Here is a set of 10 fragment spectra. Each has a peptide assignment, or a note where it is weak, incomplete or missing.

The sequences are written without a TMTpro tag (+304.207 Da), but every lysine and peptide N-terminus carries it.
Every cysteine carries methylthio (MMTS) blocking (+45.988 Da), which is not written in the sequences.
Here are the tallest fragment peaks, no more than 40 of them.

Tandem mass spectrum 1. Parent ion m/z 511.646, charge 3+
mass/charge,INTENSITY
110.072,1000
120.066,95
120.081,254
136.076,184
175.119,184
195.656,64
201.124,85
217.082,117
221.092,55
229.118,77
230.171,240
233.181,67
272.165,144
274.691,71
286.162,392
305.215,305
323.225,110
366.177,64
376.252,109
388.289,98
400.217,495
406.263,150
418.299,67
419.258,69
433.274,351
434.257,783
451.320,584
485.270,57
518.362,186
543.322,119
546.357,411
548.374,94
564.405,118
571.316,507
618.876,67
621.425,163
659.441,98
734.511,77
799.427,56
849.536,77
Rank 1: EHIDLGIK [99%]
Theoretical neutral mass: 1531.9219 Da; Share of listed intensity explained: 62%; Bond coverage: 7 of 7; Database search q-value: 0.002; Protein: Large ribosomal subunit protein uL5 (RPL11, P62913); Taxon: Homo sapiens
Annotated peaks:
imm. H: 110.072
b1: 434.257
y1: 451.320
b2: 571.316
b4++: 400.217
b2++: 286.162
tag ion: 305.215
y3: 621.425
a1: 406.263
a2: 543.322
y2: 564.405
int ID-CO: 201.124
y5: 849.536
y4: 734.511
int ID: 229.118
int HID: 366.177
b6++: 485.270
b4: 799.427

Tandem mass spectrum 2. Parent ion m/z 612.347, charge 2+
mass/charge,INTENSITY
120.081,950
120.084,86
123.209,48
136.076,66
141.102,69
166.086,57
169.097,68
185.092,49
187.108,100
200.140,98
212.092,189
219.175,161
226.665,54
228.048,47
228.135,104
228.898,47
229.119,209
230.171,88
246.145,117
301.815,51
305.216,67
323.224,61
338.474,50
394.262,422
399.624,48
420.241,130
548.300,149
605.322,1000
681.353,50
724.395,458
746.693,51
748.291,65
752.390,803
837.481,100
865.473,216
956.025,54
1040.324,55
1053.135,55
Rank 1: DGAGFLINL [99%]
Theoretical neutral mass: 1222.6882 Da; Share of listed intensity explained: 66%; Bond coverage: 6 of 8; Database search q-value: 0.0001; Protein: Elongation factor 2 (EEF2, P13639); Taxon: Homo sapiens
Annotated peaks:
b4: 605.322
imm. F: 120.081
b5: 752.390
a5: 724.395
b6: 865.473
y2-NH3: 229.119
b3: 548.300
b1: 420.241
y2: 246.145
y2-H2O: 228.135
a6: 837.481
tag ion: 305.216

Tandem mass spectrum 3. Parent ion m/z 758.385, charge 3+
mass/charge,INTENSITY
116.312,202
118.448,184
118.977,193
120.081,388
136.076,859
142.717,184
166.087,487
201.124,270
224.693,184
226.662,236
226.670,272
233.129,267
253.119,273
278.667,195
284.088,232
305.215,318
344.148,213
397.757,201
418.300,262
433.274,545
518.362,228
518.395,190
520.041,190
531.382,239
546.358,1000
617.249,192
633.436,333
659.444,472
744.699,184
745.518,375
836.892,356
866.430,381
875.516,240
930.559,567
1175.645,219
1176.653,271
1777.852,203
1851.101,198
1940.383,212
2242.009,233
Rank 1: QILVGDIGDTVEDPYTSF [90%]
Theoretical neutral mass: 2272.1435 Da; Share of listed intensity explained: 44%; Bond coverage: 6 of 17; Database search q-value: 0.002; Protein: Cofilin-2 (CFL2, Q9Y281); Taxon: Homo sapiens
Annotated peaks:
b2: 546.358
imm. Y: 136.076
b6: 930.559
b1: 433.274
y1: 166.087
b3: 659.444
imm. F: 120.081
tag ion: 305.215
y2: 253.119
a2: 518.362
int VED: 344.148

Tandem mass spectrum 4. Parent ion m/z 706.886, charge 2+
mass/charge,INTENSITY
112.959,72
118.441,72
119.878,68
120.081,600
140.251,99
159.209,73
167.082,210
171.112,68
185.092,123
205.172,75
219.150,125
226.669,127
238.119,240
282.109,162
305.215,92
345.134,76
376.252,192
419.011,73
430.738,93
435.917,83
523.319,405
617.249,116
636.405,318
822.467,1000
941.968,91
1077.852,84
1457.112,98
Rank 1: AFLADPSAFVA [50%]
Annotated peaks:
b5: 822.467
imm. F: 120.081
b2: 523.319
b3: 636.405
int PS-H2O: 167.082
b1: 376.252
int PS: 185.092
tag ion: 305.215
y2-H2O: 171.112

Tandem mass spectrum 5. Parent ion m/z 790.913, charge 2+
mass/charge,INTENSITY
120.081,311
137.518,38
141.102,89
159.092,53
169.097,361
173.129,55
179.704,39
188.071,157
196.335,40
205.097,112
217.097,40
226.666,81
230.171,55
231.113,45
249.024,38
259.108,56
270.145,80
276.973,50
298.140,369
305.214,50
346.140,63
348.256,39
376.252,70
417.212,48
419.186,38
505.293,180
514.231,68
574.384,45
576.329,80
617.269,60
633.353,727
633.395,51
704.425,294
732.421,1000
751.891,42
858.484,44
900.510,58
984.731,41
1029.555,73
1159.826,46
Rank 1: AEAGVPAEFSIW [99%]
Theoretical neutral mass: 1579.8207 Da; Share of listed intensity explained: 75%; Bond coverage: 8 of 11; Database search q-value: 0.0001; Protein: Filamin-A (FLNA, P21333); Taxon: Homo sapiens
Annotated peaks:
b5: 732.421
b4: 633.353
int PAE: 298.140
int PA: 169.097
imm. F: 120.081
a5: 704.425
b2: 505.293
y1: 205.097
int PA-CO: 141.102
b3: 576.329
b8: 1029.555
b1: 376.252
b7: 900.510
imm. W: 159.092
tag ion: 305.214
a1: 348.256

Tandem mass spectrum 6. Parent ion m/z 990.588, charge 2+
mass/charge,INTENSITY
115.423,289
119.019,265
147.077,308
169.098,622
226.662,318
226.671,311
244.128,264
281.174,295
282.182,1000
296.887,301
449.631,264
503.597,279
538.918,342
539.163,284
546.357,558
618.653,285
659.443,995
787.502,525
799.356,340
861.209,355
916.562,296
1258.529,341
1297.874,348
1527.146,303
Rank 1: QIIQQNPSLLPALLQ [45%]
Annotated peaks:
int LPA: 282.182
b3: 659.443
b2: 546.357
b4: 787.502
y1: 147.077

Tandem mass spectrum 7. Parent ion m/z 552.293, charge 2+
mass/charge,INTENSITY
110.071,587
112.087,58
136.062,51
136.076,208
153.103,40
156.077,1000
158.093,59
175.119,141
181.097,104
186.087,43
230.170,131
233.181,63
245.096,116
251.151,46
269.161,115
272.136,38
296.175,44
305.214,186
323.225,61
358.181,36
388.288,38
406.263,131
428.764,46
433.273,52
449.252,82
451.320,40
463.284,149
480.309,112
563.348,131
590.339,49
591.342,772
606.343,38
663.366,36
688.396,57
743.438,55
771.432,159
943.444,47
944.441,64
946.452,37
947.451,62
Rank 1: TGQPM(ox)IH [99%]
Theoretical neutral mass: 1102.5766 Da; Share of listed intensity explained: 69%; Bond coverage: 6 of 6; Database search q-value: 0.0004; Protein: RNA-binding protein EWS (EWSR1, Q01844); Taxon: Homo sapiens
Annotated peaks:
y1: 156.077
b3: 591.342
imm. H: 110.071
tag ion: 305.214
b5-CH4SO: 771.432
b2: 463.284
b1: 406.263
a3: 563.348
int PM(ox): 245.096
y2: 269.161
y4-CH4SO: 449.252
int GQ-CO: 158.093
b4: 688.396
y2-H2O: 251.151
int GQ: 186.087
int PM(ox)I: 358.181

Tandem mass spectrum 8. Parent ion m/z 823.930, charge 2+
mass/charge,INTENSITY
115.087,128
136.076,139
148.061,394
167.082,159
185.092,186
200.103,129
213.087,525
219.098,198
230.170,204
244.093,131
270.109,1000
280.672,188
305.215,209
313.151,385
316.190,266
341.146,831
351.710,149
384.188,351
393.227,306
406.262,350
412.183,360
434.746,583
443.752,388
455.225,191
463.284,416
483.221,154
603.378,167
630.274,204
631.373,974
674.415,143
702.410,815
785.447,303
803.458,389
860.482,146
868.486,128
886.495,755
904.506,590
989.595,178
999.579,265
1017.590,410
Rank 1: TGPAATTLPDGAAAE [99%]
Theoretical neutral mass: 1645.8484 Da; Share of listed intensity explained: 73%; Bond coverage: 9 of 14; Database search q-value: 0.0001; Protein: Protein disulfide-isomerase (P4HB, P07237); Taxon: Homo sapiens
Annotated peaks:
int PDG: 270.109
b4: 631.373
int PDGA: 341.146
b5: 702.410
b7-H2O: 886.495
b7: 904.506
int PD: 213.087
b2: 463.284
b8: 1017.590
y1: 148.061
b6: 803.458
int PDGAA: 412.183
b1: 406.262
b6-H2O: 785.447
b8-H2O: 999.579
tag ion: 305.215
y7: 630.274
y2: 219.098
int PD-CO: 185.092
a8: 989.595
a4: 603.378
int PDGAAA: 483.221
a5: 674.415
int DGA: 244.093
int GAA: 200.103

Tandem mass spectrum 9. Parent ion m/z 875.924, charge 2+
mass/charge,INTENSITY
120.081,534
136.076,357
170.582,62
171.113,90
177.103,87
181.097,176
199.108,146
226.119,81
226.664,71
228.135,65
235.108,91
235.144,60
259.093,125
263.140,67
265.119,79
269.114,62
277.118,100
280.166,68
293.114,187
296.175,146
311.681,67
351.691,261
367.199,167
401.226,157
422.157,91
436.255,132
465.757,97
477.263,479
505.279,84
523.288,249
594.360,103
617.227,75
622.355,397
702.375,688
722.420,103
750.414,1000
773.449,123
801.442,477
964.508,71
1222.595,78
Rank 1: GDPQVYEELFSY [99%]
Theoretical neutral mass: 1749.8422 Da; Share of listed intensity explained: 39%; Bond coverage: 6 of 11; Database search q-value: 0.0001; Protein: Eukaryotic translation initiation factor 3 subunit L (EIF3L, Q9Y262); Taxon: Homo sapiens
Annotated peaks:
b4: 702.375
imm. F: 120.081
b2: 477.263
b5: 801.442
imm. Y: 136.076
a5: 773.449
int YEE: 422.157
b8: 1222.595
b6: 964.508
y2: 269.114

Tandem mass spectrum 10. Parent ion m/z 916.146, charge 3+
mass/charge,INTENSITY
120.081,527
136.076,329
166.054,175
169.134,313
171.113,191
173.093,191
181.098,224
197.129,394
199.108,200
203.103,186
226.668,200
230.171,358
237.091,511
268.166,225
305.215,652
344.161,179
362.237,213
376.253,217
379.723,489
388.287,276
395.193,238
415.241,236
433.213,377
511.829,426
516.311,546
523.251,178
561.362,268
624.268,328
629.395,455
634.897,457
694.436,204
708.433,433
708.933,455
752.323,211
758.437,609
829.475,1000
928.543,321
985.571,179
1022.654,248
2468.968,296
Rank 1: KAVDVFFPPEAQNDFPVAM(ox) [90%]
Theoretical neutral mass: 2745.4333 Da; Share of listed intensity explained: 40%; Bond coverage: 7 of 18; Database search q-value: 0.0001
Annotated peaks:
tag ion: 305.215
imm. F: 120.081
y2: 237.091
b6++: 634.897
b7++ iso1: 708.933
b7++: 708.433
b4++: 511.829
y4: 433.213
b5++: 561.362
b4: 1022.654
int PPEA: 395.193
int PVA: 268.166
y2-CH4SO: 173.093
int PPEAQ: 523.251
y1: 166.054

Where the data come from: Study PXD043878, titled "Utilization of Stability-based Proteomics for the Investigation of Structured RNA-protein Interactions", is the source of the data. The sample is from Homo sapiens. LNCaP nuclear lysates treated with RNA ligands; SPROX, TPP or triple helix pulldown; iFASP digestion, TMT 16-plex labelling, offline C18 cleanup; LC-MS/MS on Orbitrap Exploris 480. The sample: strain: LNCaP; material: nuclear lysate. The proteins had been digested by trypsin. Run on Orbitrap Exploris 480, fragmented with HCD.